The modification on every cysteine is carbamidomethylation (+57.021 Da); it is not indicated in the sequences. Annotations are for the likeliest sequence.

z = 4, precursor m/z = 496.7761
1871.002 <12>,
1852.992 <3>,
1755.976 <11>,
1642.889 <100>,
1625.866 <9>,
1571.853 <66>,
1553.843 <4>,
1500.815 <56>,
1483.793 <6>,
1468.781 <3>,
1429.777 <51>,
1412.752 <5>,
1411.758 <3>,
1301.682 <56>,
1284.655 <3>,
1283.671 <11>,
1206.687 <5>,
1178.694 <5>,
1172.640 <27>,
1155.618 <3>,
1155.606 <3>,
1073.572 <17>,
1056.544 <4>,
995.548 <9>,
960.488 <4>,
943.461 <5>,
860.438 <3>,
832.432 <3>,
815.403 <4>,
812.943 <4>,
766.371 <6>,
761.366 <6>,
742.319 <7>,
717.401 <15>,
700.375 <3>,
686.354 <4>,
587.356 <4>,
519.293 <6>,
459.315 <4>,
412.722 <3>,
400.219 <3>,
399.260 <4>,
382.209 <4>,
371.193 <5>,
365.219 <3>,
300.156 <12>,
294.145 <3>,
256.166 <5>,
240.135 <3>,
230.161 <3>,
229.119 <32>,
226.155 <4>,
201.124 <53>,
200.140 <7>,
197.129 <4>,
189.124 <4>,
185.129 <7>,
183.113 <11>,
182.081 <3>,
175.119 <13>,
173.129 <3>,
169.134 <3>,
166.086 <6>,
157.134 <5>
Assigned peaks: y1 +R at 175.119, y3 +KR at 459.315, y3(2+) at 230.161, y5 +EE at 717.401, y6 +D at 832.432, y7 +Q at 960.488, y8 +L at 1073.572, y9 +V at 1172.640, y10 +E at 1301.682, y11 +K at 1429.777, y12 +A at 1500.815, y13 +A at 1571.853, y14 +A at 1642.889, y15 +I at 1755.976, y16 +D at 1871.002, b2 +ID at 229.119, y5-NH3 at 700.375, y6-NH3 at 815.403, y7-NH3 at 943.461, y8-NH3 at 1056.544, y9-NH3 at 1155.606, y10-H2O at 1283.671, y10-NH3 at 1284.655, y11-H2O at 1411.758, y11-NH3 at 1412.752, y12-NH3 at 1483.793, y13-H2O at 1553.843, y14-NH3 at 1625.866, y14-H2O(2+) at 812.943, y16-H2O at 1852.992, a2 at 201.124, internal IA-CO at 157.134, internal IA at 185.129, internal AK at 200.140, internal IAA at 256.166, internal DIA at 300.156, internal DIAA at 371.193, internal AAKE at 400.219
Proposed sequence: IDIAAAKEVLQDEEKRR
P(correct): 0.99
Theoretical neutral mass: 1983.0749 Da; Matched intensity: 84%; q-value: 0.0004; Source protein: J domain-containing protein (dnj-7, P91189); Position in protein: 425-441; Termini: one end was not made by the enzyme

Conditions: Sample from Caenorhabditis elegans. Conditions of this sample: strain: syp-4::ha(ie29); gfp::cosa-1(meIs8); genotype: HA-tagged SYP-4, GFP-tagged COSA-1; material: meiotic nuclei from germline; time: young adult (48 hours after L1); medium: peptone-enriched nematode growth medium with E. coli OP50; treatment: bait: anti-HA antibody (SYP-4::HA); extract: anti-HA immunoprecipitation, in-gel digestion. Digest: chymotrypsin.